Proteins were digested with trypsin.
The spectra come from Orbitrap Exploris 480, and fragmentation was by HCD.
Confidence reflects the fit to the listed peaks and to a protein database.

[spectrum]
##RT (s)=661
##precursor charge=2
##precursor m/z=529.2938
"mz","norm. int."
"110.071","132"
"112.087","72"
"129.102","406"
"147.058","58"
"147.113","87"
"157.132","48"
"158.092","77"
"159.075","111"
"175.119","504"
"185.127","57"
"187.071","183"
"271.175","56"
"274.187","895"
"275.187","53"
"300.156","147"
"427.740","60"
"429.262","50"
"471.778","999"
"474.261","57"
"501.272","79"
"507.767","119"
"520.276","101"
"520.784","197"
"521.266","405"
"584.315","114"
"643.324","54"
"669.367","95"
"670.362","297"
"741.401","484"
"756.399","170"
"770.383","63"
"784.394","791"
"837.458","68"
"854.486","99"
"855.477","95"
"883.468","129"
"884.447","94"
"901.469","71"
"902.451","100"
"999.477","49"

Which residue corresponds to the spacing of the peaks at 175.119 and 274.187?
The spacing comes out at 99.068. That corresponds to valine (V), residue mass 99.068.

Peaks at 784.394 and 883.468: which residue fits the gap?
The match is valine (V): gap 99.074, residue mass 99.068.

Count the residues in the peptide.
Peptide length = 10 residues.

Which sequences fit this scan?
DALAGRAEVR
Confidence: 99%

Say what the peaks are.
- 175.119: y1
- 274.187: y2
- 471.778: y9^2
- 187.071: b2
- 300.156: b3
- 584.315: b6
- 784.394: b8
- 883.468: b9
- 158.092: y1-17
- 670.362: y6-17
- 741.401: y7-17
- 854.486: y8-17
- 159.075: a2
- 756.399: a8
- 157.132: internal AL-28
- 185.127: internal AL
- 112.087: immonium R-17

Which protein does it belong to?
Monogalactosyldiacylglycerol synthase (Amuc_0973, B2UQS0), residues 29 to 38.

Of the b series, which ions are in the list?
b2, b3, b6, b8 and b9.

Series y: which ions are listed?
y1, y2 and y9.

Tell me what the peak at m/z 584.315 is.
Assignment for m/z 584.315: b6, i.e. the first 6 residues (DALAGR), charge 1+.